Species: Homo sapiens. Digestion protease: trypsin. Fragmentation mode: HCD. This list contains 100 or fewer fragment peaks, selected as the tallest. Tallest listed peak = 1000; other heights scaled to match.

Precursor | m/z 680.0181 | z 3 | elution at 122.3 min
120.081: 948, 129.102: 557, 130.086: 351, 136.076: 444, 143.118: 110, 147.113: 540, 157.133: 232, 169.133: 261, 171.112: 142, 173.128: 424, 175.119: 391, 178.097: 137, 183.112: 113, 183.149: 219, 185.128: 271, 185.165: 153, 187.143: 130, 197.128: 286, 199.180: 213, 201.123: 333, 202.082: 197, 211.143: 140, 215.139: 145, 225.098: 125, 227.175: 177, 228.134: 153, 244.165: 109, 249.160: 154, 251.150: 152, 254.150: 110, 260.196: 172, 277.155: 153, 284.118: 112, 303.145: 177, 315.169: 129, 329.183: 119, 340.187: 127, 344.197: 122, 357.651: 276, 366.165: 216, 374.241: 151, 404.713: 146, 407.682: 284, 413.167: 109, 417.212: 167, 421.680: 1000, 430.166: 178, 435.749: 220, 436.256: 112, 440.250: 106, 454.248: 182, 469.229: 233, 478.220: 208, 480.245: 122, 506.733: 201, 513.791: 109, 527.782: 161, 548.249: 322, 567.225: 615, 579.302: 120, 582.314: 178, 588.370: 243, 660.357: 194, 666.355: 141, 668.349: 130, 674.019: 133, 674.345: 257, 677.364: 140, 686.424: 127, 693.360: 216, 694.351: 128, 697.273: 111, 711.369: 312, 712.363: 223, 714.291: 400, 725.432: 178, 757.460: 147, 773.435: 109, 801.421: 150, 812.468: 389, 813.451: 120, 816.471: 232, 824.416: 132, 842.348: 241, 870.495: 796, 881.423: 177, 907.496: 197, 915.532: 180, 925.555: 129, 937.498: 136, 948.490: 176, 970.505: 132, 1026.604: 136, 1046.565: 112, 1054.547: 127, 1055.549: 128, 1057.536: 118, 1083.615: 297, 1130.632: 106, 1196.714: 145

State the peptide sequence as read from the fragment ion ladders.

Converting the precursor at m/z 680.0181 (3+) to neutral mass gives 2037.032 Da.

y ions: C-terminus first, starting mass water plus a proton (19.018):
y1 147.113: +128.095 = K
y2 260.196: +113.083 = L/I
y3 374.241: +114.045 = N
y5 588.370: +214.129 = perhaps L/I + T (order unknown)
y6 725.432: +137.062 = H
y7 812.468: +87.036 = S
y8 925.555: +113.087 = L/I
y9 1026.604: +101.049 = T
y10 1083.615: +57.011 = G
y11 1196.714: +113.099 = L/I
Step from the last y ion to MH+: 841.33 = a stretch of undetermined residues

b ladder, starting at 1.007 for a proton, read from the N-terminus:
b 430.166: +429.159 = a stretch of undetermined residues
b 567.225: +137.059 = H
b 714.291: +147.066 = F
b 842.348: +128.057 = Q

Together the steps give {429.159}HFQLGTLSH{214.129}NLK, with each open stretch written as its mass. Read L as L or I.

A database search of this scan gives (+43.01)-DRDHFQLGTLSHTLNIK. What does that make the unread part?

The gap of 429.159 is (+43.01)-DRD, calculated 429.161.
The gap of 214.129 is TL, calculated 214.132.
Calculated mass 2037.039 Da; observed 2037.032 Da.

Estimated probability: 0.99
Peak assignments:
120.081 imm F
129.102 y1-H2O
130.086 y1-NH3
147.113 y1
244.165 y4 2+
260.196 y2
284.118 b4 2+
329.183 int(TLN)
357.651 b5 2+
374.241 y3
413.167 b6-NH3 2+
421.680 b6 2+
430.166 b3
478.220 b7 2+
506.733 b8 2+
513.791 y9 2+
548.249 b9-H2O 2+
567.225 b4
588.370 y5
674.019 p-H2O 3+
674.345 p-NH3 3+
697.273 b5-NH3
714.291 b5
725.432 y6
812.468 y7
842.348 b6
881.423 b15-NH3 2+
925.555 y8
1026.604 y9
1083.615 y10
1196.714 y11
Apparently also in the isolation window: IHHHSVPVFIPLEEIAAK [z=3] - b2 251.150, y6 660.357, b6 711.369, y7 773.435, y8 870.495